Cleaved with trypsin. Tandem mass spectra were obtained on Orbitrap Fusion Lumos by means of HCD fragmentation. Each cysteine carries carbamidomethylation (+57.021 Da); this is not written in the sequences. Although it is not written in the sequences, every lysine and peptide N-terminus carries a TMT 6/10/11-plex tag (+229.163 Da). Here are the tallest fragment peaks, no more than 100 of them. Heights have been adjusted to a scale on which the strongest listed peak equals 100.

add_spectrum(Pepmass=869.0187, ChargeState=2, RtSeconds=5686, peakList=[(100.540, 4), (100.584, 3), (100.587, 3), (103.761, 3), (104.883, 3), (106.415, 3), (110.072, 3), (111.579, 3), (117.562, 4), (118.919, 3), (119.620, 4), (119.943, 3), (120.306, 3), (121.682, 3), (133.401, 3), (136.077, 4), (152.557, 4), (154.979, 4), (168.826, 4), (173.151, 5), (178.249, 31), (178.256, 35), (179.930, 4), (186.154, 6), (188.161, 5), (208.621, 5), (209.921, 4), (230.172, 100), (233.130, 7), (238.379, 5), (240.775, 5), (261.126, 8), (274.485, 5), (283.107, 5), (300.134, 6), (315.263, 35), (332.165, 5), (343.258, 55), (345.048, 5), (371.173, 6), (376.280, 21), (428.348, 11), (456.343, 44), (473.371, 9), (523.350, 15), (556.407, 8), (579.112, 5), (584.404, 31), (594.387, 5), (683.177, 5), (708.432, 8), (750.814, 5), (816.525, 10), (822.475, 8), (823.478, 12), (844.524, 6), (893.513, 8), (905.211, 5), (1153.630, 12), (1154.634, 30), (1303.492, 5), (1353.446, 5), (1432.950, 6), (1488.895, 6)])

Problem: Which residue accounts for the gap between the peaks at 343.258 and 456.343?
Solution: The distance between the peaks is 113.085, which fits the residue mass of leucine or isoleucine (L/I), 113.084.

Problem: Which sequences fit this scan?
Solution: LLQPYANNAFK - 99%

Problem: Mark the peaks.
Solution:
230.172  tag ion
343.258  b1
456.343  b2
315.263  a1
584.404  b3
376.280  y1
523.350  y2
1153.630  y8
428.348  a2
816.525  a5
822.475  y5
893.513  y6
556.407  a3
708.432  y4
371.173  internal ANNA
300.134  internal ANN
844.524  b5
594.387  y3
332.165  internal PYA
136.077  imm Y

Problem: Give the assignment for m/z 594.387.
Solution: The peak at m/z 594.387 is assigned to y3, which represents the last 3 residues (AFK), charge 1+.

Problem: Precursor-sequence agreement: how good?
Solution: Expected m/z 869.0086; deviation +11.6 ppm.